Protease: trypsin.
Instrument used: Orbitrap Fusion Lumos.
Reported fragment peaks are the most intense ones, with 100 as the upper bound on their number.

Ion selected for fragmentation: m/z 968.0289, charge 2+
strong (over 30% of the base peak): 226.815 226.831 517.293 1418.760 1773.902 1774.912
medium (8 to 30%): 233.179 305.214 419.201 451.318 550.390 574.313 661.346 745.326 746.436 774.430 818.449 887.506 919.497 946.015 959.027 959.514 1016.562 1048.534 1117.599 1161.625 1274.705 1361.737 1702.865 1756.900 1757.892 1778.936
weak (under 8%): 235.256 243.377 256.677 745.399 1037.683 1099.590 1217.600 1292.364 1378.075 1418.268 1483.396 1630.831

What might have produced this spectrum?
(+304.21)-PDGSIIETPITANFR (very strong, 99%)

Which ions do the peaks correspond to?
305.214 is tag ion | 419.201 is y_3-NH3 | 517.293 is b_2 | 574.313 is b_3 | 661.346 is b_4 | 746.436 is a_5 | 774.430 is b_5 | 818.449 is y_7 | 887.506 is b_6 | 919.497 is y_8 | 959.027 is parent-H2O 2+ | 959.514 is parent-NH3 2+ | 1016.562 is b_7 | 1048.534 is y_9 | 1099.590 is b_8-H2O | 1117.599 is b_8 | 1161.625 is y_10 | 1274.705 is y_11 | 1361.737 is y_12 | 1418.760 is y_13

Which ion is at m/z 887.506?
The m/z 887.506 peak is b_6, meaning the first 6 residues (PDGSII), charge 1+.

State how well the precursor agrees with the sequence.
Since the calculated m/z is 968.0290, the error works out to -0.1 ppm.

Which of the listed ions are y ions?
y7, y8, y9, y10, y11, y12 and y13.